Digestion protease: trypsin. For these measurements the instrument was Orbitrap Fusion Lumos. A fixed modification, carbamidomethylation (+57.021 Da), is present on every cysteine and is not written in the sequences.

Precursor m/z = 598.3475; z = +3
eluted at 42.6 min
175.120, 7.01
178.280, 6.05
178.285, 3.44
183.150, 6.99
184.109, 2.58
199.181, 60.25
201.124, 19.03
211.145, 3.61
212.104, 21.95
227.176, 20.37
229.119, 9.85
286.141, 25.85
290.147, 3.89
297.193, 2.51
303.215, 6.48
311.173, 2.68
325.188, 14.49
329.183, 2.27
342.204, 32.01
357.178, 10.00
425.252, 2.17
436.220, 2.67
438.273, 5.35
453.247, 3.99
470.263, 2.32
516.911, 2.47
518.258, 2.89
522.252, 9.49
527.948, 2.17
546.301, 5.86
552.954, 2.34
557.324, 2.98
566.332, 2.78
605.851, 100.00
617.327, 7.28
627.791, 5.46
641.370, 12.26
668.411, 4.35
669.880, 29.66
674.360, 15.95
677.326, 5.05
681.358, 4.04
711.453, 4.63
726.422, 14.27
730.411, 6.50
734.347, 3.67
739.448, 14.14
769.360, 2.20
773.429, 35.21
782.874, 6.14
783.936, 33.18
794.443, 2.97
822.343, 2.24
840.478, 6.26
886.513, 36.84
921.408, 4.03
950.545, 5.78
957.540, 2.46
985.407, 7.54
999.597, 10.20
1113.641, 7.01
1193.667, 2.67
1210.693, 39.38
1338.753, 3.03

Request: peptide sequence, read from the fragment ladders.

Given a precursor m/z of 598.3475 and a charge of 3+, the neutral mass equals 1792.021 Da.

y ladder, read from the C-terminal end, beginning with water plus a proton (19.018):
y1 175.120: +156.102 = R
y2 303.215: +128.095 = K
y4 546.301: +243.086 = a gap (could be D + Q, or E + N, or G + W, in either order)
y5 674.360: +128.059 = Q
y6 773.429: +99.069 = V
y7 886.513: +113.084 = L/I
y8 999.597: +113.084 = L/I
y9 1113.641: +114.044 = N
y10 1210.693: +97.052 = P
y ion 1338.753: +128.060 = a gap (could be Q, or A + G, in either order)
What remains between the final y ion and the whole peptide (MH+)? 454.27 = residues not identified by this step

The b ions, taken from the N-terminus, build up from a proton (1.007):
b2 227.176: +226.169 = tentatively L/I + L/I
b3 342.204: +115.028 = D
b ion 794.443: +452.239 = residues not identified by this step

b 342.204 plus y 1338.753 differs from the neutral mass plus two protons by 113.08 = L/I

Together the steps give <gap 226.169>DL<gap 128.060>PNLLVQ<gap 243.086>KR, with each open stretch written as its mass. Each L may be isoleucine.

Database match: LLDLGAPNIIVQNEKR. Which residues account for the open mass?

226.169: LL, 226.168 by calculation
128.060: GA, 128.059 by calculation
243.086: NE, 243.086 by calculation
Its calculated mass is 1792.021 Da, and the precursor gives 1792.021.

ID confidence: 0.99
Assigned peaks: 175.120 y1, 184.109 PN-CO internal, 199.181 a2, 201.124 LD-CO internal, 212.104 PN internal, 227.176 b2, 229.119 LD internal, 286.141 DLG internal, 303.215 y2, 325.188 PNI internal, 342.204 b3, 357.178 DLGA internal, 438.273 PNII internal, 546.301 y4, 557.324 y9²⁺, 605.851 y10²⁺, 641.370 y11²⁺, 669.880 y12²⁺, 674.360 y5, 726.422 y13²⁺, 773.429 y6, 783.936 y14²⁺, 794.443 b8, 840.478 y15²⁺, 886.513 y7, 999.597 y8, 1113.641 y9, 1193.667 y10-NH3, 1210.693 y10, 1338.753 y12